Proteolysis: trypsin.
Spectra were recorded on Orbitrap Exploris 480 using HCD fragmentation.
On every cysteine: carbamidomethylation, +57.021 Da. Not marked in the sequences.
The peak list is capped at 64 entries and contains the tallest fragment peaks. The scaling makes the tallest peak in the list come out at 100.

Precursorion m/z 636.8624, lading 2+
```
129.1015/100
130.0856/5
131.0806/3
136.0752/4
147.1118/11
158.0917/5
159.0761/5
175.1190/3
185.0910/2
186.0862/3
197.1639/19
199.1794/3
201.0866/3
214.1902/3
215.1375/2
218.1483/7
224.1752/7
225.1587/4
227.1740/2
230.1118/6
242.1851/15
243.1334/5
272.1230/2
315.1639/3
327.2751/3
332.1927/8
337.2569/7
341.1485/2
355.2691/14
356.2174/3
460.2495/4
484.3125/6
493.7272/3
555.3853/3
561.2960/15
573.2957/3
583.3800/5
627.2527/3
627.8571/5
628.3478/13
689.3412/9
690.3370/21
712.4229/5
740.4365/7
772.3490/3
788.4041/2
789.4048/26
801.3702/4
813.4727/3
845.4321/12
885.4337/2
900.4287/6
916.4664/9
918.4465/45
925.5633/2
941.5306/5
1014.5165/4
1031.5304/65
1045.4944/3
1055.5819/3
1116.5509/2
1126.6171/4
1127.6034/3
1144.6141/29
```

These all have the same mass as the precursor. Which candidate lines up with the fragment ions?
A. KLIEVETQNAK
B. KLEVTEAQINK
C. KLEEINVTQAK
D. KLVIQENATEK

Result: A, KLIEVETQNAK. Looking at matched b and y ions, we get 19 for A, 5 for B, 7 for C and 6 for D.

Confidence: 99%
Peak identities: 129.1015 = y1-H2O, 130.0856 = y1-NH3, 147.1118 = y1, 158.0917 = internal NA-CO, 186.0862 = internal NA, 199.1794 = internal LI-CO, 214.1902 = a2, 215.1375 = internal IE-CO, 218.1483 = y2, 224.1752 = b2-H2O, 225.1587 = b2-NH3, 227.1740 = internal LI, 230.1118 = internal TQ, 242.1851 = b2, 243.1334 = internal IE, 315.1639 = y3-NH3, 327.2751 = a3, 332.1927 = y3, 337.2569 = b3-H2O, 355.2691 = b3, 356.2174 = internal LIE, 460.2495 = y4, 484.3125 = b4, 555.3853 = a5, 561.2960 = y5, 583.3800 = b5, 627.8571 = parent-H2O^2+, 628.3478 = parent-NH3^2+, 690.3370 = y6, 712.4229 = b6, 789.4048 = y7, 813.4727 = b7, 900.4287 = y8-H2O, 918.4465 = y8, 941.5306 = b8, 1014.5165 = y9-NH3, 1031.5304 = y9, 1055.5819 = b9, 1126.6171 = b10, 1127.6034 = y10-NH3, 1144.6141 = y10